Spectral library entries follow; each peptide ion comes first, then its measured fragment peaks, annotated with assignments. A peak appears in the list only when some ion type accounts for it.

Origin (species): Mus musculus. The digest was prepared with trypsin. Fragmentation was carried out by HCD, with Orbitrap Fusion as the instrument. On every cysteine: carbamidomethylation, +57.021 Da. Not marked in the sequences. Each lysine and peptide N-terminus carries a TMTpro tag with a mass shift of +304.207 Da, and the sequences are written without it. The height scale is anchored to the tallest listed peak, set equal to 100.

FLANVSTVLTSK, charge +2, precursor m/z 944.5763
305.215	42	tag ion
451.322	100	y1
452.286	49	b1
565.368	49	b2
636.407	25	b3
639.403	42	y3
750.448	45	b4
849.519	40	b5
851.556	35	y5
1039.632	35	y7
Confidence: 0.99

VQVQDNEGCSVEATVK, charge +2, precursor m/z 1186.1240
305.216	24	tag ion
376.289	27	a1
404.286	65	b1
451.324	100	y1
532.344	81	b2
550.393	35	y2
631.418	22	b3
651.440	54	y3
722.478	35	y4
759.471	22	b4
851.520	26	y5
874.497	33	b5
988.544	19	b6
1037.610	18	y7
1117.583	33	b7
1177.614	20	parent-NH3++
1612.782	22	y12
Confidence: 0.99